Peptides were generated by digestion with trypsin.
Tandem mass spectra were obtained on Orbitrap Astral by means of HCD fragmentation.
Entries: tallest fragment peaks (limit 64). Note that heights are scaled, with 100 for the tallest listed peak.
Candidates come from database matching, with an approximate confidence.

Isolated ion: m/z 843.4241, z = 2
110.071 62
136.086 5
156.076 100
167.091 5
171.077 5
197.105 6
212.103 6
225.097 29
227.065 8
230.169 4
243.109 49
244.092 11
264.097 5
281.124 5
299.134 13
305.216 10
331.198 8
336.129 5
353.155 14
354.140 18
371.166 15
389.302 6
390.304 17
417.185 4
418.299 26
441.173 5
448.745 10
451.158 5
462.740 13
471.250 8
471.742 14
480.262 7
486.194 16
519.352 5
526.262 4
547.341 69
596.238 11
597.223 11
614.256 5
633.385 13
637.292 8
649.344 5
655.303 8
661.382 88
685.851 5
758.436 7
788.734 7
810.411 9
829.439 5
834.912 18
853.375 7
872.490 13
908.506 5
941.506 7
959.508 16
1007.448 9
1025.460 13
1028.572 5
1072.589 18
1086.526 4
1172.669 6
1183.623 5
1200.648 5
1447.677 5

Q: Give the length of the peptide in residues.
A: Residue count: 12.

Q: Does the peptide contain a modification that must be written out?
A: Yes, list a TMTpro tag on the N-terminus.

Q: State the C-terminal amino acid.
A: That is histidine (H).

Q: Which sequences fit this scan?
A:
#1 (+304.21)-IENPNSLQDQSH (prob. 0.99)

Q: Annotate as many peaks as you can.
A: y1 (156.076); y2 (243.109); y3 (371.166); y4 (486.194); y5 (614.256); y9 (1025.460); b1 (418.299); b2 (547.341); b3 (661.382); b4 (758.436); b5 (872.490); b6 (959.508); b7 (1072.589); b8 (1200.648); y2-H2O (225.097); y3-H2O (353.155); y3-NH3 (354.140); y5-H2O (596.238); y5-NH3 (597.223); y9-H2O (1007.448); b6-H2O (941.506); b8-NH3 (1183.623); a1 (390.304); a2 (519.352); a3 (633.385); precursor-NH3 2+ (834.912); internal NP (212.103); internal EN (244.092); internal PNS-H2O (281.124); internal PNS (299.134); internal PNSLQD (655.303); imm H (110.071); tag ion (305.216)